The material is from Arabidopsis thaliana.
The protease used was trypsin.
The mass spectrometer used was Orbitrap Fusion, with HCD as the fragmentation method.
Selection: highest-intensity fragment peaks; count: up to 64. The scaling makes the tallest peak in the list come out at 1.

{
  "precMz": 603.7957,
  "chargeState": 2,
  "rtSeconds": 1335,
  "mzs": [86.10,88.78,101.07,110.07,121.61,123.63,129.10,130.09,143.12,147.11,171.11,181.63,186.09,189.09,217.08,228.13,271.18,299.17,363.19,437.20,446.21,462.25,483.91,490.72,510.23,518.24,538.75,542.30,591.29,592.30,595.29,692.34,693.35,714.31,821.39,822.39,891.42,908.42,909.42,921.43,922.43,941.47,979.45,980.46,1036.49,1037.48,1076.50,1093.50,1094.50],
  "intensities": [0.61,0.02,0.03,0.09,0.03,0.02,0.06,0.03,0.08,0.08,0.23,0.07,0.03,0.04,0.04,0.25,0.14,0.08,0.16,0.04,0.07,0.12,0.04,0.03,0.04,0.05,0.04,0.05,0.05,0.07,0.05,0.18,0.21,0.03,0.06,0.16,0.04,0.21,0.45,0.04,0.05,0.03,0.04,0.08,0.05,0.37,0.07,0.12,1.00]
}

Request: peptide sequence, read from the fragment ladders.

Taking the precursor at m/z 603.7957 with its charge of 2+, we get a neutral mass of 1205.577 Da.

y series | from C-terminus | start H2O + H+ (19.018):
y1 147.11: +128.09 = K
y3 363.19: +216.08 = a gap that fits C + L/I, or D + T, or E + S (order open)
y4 462.25: +99.06 = V
y5 591.29: +129.04 = E
y6 692.34: +101.05 = T
y7 821.39: +129.05 = E
y8 908.42: +87.03 = S
y9 979.45: +71.03 = A
y10 1036.49: +57.04 = G
y11 1093.50: +57.01 = G
How far from the last y ion to MH+? 113.08 = L/I

b ladder (N-terminus first), start = proton (1.007):
b2 171.11: +170.10 = a gap that fits A + V, or G + L/I (order open)
b3 228.13: +57.02 = G
b4 299.17: +71.04 = A

Partial sequence: LGGASETEV(216.08 Da)K. Any L could be I.

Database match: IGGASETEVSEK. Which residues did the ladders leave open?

SE accounts for the 216.08 gap (calc. 216.075).
Whole peptide: calculated 1205.578 Da, measured 1205.577.

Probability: 99%
What each peak is: 86.10 L/I immonium, 129.10 y1-H2O, 130.09 y1-NH3, 143.12 a2, 147.11 y1, 171.11 b2, 186.09 internal-GGA, 189.09 internal-SE-CO, 217.08 internal-SE, 228.13 b3, 271.18 a4, 299.17 b4, 363.19 y3, 446.21 y8-NH3++, 462.25 y4, 510.23 y10-NH3++, 591.29 y5, 692.34 y6, 821.39 y7, 908.42 y8, 979.45 y9, 1036.49 y10, 1093.50 y11